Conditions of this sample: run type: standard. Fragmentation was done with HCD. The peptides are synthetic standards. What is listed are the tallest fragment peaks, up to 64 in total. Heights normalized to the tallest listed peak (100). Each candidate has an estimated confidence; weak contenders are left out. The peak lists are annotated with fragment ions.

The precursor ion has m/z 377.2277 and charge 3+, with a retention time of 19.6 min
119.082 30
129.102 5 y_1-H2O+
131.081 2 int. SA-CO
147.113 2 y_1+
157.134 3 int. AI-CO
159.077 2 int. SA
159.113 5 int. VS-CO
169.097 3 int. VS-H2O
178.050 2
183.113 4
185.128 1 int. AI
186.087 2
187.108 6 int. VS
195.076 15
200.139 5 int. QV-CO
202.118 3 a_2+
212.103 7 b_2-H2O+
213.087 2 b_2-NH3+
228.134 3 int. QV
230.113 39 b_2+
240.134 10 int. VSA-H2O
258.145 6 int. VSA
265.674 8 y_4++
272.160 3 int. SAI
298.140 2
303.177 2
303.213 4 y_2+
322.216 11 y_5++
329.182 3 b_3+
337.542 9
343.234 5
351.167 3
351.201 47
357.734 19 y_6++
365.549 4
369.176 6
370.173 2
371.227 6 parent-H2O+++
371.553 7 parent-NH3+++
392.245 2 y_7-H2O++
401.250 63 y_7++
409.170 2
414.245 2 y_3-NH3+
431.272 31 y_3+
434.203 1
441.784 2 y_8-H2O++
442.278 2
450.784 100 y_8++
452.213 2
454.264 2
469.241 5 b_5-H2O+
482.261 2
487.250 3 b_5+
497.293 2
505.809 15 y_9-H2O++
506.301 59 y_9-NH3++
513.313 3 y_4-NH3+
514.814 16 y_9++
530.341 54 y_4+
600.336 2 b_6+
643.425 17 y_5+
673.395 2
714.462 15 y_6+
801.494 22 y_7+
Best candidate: TQVSAIVQRK (99%)
Modifications: none | Elemental formula: C48H88N16O15 | Calculated mass: 1128.6615 Da | Precursor mass error: -0.2 ppm | Matched intensity: 80%